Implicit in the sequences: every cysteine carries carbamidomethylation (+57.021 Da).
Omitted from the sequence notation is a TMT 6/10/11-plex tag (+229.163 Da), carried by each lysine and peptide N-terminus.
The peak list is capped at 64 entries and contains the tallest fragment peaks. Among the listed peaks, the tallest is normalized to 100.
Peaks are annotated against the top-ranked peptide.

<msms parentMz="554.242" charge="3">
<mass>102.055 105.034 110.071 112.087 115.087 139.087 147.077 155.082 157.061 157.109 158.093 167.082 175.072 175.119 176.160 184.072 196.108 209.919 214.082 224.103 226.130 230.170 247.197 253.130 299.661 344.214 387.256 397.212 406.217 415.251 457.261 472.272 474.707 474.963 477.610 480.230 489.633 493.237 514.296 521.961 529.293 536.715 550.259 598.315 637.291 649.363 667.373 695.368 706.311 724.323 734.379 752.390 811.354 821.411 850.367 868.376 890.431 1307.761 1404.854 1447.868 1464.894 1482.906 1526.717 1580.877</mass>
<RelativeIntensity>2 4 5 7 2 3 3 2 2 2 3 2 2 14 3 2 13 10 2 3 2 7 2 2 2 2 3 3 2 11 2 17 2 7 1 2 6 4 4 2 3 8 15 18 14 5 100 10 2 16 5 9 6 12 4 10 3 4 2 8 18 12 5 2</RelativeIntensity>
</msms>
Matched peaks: imm R-NH3 (112.087) | y1-H2O (157.109) | y1-NH3 (158.093) | y1 (175.119) | tag ion (230.170) | b2 (344.214) | a3 (387.256) | b3 (415.251) | b4 (472.272) | y11-NH3++ (474.707) | y5 (493.237) | b5 (529.293) | y6 (550.259) | b6-H3PO4 (598.315) | y7 (637.291) | b7-H3PO4 (695.368) | y8-H2O (706.311) | y8 (724.323) | b8-H3PO4 (752.390) | y9 (811.354) | b8 (850.367) | y10 (868.376)
Potential peptides:
1. GGAGGS[Phospho]PGSSSGSGSSR 99%
Molecular formula: C57[13C]4H103N21[15N]O30P | Theoretical neutral mass: 1659.7053 Da | Matched intensity: 39% | Cleavages seen: 11 of 16 | Protein: Protein phosphatase 1 regulatory subunit 14C (PPP1R14C, Q8TAE6) | Organism: Homo sapiens

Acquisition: Sample origin: Homo sapiens. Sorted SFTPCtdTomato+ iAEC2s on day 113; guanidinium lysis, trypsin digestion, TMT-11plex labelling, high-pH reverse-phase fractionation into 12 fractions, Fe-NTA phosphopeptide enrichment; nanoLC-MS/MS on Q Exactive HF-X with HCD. The sample: strain: SPC2 induced pluripotent stem cell line; material: iPSC-derived alveolar epithelial type 2 cells; time: day 113 of differentiation; medium: CK+DCI medium, 3D Matrigel alveolospheres. Proteins were cut into peptides with trypsin. What were the spectra measured on? Q Exactive HF-X. Processing: isotope clusters collapsed and converted to charge 1; other peaks left as measured.